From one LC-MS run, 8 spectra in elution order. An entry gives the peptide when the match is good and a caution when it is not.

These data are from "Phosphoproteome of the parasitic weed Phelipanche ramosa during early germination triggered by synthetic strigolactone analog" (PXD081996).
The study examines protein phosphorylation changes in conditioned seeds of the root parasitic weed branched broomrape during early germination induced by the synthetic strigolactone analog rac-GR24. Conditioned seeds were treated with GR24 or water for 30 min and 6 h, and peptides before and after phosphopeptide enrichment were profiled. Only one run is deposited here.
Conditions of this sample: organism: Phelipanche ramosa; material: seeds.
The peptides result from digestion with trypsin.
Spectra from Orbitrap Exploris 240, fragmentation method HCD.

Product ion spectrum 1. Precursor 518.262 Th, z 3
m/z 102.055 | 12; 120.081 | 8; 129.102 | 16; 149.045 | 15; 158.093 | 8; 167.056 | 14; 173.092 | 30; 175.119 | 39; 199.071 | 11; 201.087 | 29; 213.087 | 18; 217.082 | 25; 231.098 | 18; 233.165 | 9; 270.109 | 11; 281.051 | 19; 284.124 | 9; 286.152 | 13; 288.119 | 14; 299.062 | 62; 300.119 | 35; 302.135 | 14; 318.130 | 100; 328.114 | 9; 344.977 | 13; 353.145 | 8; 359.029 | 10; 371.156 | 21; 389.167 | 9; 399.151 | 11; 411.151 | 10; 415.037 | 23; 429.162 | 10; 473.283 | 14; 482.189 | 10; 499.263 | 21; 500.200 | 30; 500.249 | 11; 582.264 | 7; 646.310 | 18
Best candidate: LFKDEATEEKGER as its M+1 isotope
Reliability: likely, 70%
Matched peaks:
| m/z | ion |
|---|---|
| 102.055 | imm. E |
| 120.081 | imm. F |
| 158.093 | y1-NH3 |
| 175.119 | y1 |
| 233.165 | a2 |
| 286.152 | y2-H2O |
| 582.264 | y10^2 |
| 646.310 | y11^2 |

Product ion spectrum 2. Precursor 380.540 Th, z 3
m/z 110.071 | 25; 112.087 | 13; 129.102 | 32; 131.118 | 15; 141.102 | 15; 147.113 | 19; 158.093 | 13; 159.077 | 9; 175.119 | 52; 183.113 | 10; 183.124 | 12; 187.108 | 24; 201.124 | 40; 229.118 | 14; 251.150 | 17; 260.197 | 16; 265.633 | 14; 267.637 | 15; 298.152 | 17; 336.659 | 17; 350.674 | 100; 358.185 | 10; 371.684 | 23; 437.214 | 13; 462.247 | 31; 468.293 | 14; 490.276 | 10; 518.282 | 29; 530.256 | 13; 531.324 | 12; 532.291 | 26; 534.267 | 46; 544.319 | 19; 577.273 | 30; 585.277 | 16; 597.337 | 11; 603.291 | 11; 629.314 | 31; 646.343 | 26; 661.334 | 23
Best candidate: HLKPEPFDR as its M+1 isotope
Reliability: near certain, 98%
PTMs: none
Matched peaks:
| m/z | ion |
|---|---|
| 110.071 | imm. H |
| 112.087 | imm. R-NH3 |
| 158.093 | y1-NH3 |
| 175.119 | y1 |
| 251.150 | b2 |
| 267.637 | y4^2 |
| 371.684 | y6-H2O^2 |
| 437.214 | y3 |
| 534.267 | y4 |

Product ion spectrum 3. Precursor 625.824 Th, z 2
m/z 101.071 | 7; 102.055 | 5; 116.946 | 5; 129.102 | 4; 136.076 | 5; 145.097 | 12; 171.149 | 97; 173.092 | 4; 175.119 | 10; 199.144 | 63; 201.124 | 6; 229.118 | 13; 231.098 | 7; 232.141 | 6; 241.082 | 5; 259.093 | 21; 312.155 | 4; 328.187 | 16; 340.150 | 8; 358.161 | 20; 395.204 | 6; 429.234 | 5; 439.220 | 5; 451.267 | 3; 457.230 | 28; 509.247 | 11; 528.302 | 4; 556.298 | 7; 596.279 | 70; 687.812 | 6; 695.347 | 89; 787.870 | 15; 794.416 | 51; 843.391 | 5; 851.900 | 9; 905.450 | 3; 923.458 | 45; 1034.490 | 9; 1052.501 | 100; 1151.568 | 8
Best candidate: unassigned

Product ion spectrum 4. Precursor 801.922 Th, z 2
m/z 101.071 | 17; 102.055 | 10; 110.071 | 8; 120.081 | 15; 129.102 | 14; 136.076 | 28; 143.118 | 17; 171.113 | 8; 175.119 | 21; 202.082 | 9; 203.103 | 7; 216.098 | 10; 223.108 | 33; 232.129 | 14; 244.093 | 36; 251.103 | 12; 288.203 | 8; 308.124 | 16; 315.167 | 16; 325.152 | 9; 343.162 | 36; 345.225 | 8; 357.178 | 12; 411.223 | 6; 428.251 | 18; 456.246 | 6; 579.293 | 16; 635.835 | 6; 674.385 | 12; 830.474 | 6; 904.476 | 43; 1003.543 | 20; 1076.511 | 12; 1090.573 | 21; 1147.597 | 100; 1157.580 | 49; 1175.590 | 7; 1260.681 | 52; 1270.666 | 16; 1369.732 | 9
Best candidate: VN[Deamidated]QIGSVTESIEAVR
Reliability: very likely, 95%
PTMs: deamidation on N2
Matched peaks:
| m/z | ion |
|---|---|
| 101.071 | imm. Q |
| 102.055 | imm. E |
| 143.118 | internal IG-CO |
| 171.113 | internal IG |
| 175.119 | y1 |
| 216.098 | internal N[Deamidated]Q-CO |
| 244.093 | internal N[Deamidated]Q |
| 315.167 | a3 |
| 325.152 | b3-H2O |
| 343.162 | b3 |
| 345.225 | y3 |
| 357.178 | internal N[Deamidated]QI |
| 428.251 | a4 |
| 456.246 | b4 |
| 674.385 | y6 |
| 904.476 | y8 |
| 1003.543 | y9 |
| 1090.573 | y10 |
| 1147.597 | y11 |
| 1260.681 | y12 |

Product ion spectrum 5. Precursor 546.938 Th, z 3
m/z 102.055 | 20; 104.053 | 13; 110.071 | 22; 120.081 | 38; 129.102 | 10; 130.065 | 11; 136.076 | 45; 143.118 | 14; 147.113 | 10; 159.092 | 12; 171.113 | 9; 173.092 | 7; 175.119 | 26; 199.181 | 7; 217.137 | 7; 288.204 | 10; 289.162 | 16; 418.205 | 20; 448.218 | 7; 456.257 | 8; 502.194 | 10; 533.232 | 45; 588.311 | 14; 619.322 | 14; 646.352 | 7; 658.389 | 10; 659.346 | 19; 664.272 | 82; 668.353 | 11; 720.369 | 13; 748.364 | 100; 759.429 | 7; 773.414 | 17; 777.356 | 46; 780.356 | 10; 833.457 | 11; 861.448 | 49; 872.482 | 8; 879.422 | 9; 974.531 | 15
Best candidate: ARDLYEILMDENR as its M+1 isotope
Reliability: near certain, 99%
PTMs: none
Matched peaks:
| m/z | ion |
|---|---|
| 102.055 | imm. E |
| 104.053 | imm. M |
| 136.076 | imm. Y |
| 175.119 | y1 |
| 289.162 | y2 |
| 418.205 | y3 |
| 456.257 | b4 |
| 533.232 | y4 |
| 619.322 | b5 |
| 664.272 | y5 |
| 720.369 | a6 |
| 748.364 | b6 |
| 777.356 | y6 |
| 833.457 | a7 |
| 861.448 | b7 |
| 974.531 | b8 |

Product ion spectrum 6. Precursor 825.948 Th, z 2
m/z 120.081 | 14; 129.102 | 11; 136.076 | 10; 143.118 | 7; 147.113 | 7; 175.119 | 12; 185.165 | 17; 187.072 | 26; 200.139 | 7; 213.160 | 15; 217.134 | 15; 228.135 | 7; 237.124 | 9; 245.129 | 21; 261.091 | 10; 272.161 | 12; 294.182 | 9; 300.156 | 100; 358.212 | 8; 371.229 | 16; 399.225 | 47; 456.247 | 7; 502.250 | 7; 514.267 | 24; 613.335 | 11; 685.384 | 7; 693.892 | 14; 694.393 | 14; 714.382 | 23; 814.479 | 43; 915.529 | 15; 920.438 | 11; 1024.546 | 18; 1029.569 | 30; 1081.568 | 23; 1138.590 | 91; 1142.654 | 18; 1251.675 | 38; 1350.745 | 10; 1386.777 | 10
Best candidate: GEIVIGGPNVTVGYFK as its M+1 isotope
Reliability: near certain, 99%
PTMs: none
Matched peaks:
| m/z | ion |
|---|---|
| 120.081 | imm. F |
| 129.102 | y1-H2O |
| 136.076 | imm. Y |
| 147.113 | y1 |
| 185.165 | internal IV-CO |
| 187.072 | b2 |
| 213.160 | internal IV |
| 228.135 | internal IGG |
| 272.161 | a3 |
| 294.182 | y2 |
| 300.156 | b3 |
| 371.229 | a4 |
| 399.225 | b4 |
| 514.267 | y4 |
| 613.335 | y5 |
| 714.382 | y6 |
| 1024.546 | y9 |
| 1081.568 | y10 |
| 1138.590 | y11 |
| 1251.675 | y12 |
| 1350.745 | y13 |

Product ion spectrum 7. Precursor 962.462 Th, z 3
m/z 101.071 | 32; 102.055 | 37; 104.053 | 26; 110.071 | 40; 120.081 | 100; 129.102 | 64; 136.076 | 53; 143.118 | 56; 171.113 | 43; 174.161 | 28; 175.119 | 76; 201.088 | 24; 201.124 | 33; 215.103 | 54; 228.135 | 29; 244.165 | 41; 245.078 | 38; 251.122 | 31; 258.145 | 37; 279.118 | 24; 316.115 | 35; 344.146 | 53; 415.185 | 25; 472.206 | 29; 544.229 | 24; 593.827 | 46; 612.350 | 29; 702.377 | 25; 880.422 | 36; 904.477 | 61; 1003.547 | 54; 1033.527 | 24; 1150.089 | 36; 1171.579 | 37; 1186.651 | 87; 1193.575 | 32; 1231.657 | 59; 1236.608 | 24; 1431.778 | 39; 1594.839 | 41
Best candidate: no confident match

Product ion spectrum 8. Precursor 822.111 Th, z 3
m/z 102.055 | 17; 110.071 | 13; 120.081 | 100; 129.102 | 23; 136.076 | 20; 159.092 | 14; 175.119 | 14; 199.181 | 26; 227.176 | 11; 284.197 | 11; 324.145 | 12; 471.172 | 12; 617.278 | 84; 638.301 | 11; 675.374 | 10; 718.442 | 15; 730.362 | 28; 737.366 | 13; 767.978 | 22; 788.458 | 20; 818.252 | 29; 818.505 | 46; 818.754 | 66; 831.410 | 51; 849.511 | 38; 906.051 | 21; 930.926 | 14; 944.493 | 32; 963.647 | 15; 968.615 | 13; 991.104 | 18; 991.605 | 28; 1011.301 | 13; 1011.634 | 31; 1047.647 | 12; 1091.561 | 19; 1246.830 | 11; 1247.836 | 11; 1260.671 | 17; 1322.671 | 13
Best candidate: unknown